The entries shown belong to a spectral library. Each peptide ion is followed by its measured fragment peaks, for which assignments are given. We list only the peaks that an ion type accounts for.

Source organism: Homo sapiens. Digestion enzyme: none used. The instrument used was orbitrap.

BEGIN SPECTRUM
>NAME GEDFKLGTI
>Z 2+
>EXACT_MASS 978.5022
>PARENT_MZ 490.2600
Mass  Intensity  ion
74.061  6  imm. T
84.045  5  imm. E-H2O
84.082  14  imm. K-NH3
86.097  47  imm. L/I
102.056  13  imm. E
120.081  11  imm. F
132.102  30  y1+
159.077  100  a2+
187.072  68  b2+
215.140  4  y2-H2O+
227.067  2  int. ED-H2O
233.150  8  y2+
235.108  6  int. DF-CO
245.078  1  int. ED
263.104  2  int. DF
272.161  6  y3-H2O+
276.171  6  int. FK
284.089  3  b3-H2O+
290.171  1  y3+
302.099  16  b3+
385.247  8  y4-H2O+
389.255  3  int. FKL
391.200  9  int. DFK
400.257  7  int. KLGT
481.252  1  parent-H2O++
504.282  26  int. DFKL
513.340  3  y5-H2O+
531.351  28  y5+
660.409  7  y6-H2O+
662.352  11  a6+
672.335  4  b6-H2O+
678.419  26  y6+
690.346  2  b6+
775.436  15  y7-H2O+
793.449  49  y7+
830.407  3  b8-H2O+
848.418  5  b8+
END SPECTRUM
Estimated confidence: firm

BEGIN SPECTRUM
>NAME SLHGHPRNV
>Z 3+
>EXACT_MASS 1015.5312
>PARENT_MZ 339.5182
Mass  Intensity  ion
72.082  25  imm. V
86.097  42  imm. L/I
87.056  9  imm. N
110.072  59  imm. H
118.087  5  y1+
167.093  8  int. HG-CO
173.129  94  a2+
195.088  36  int. HG
201.124  6  b2+
251.150  4  int. LH
254.161  6  int. PR
310.507  6  y8+++
320.172  3  b3-H2O+
332.147  6  int. HGH
368.206  3  int. PRN
388.232  6  y3+
468.260  5  y4-NH3+
485.285  84  y4+
504.270  26  a5+
532.267  8  b5+
622.343  19  y5+
679.365  36  y6+
816.424  100  y7+
END SPECTRUM
Estimated confidence: firm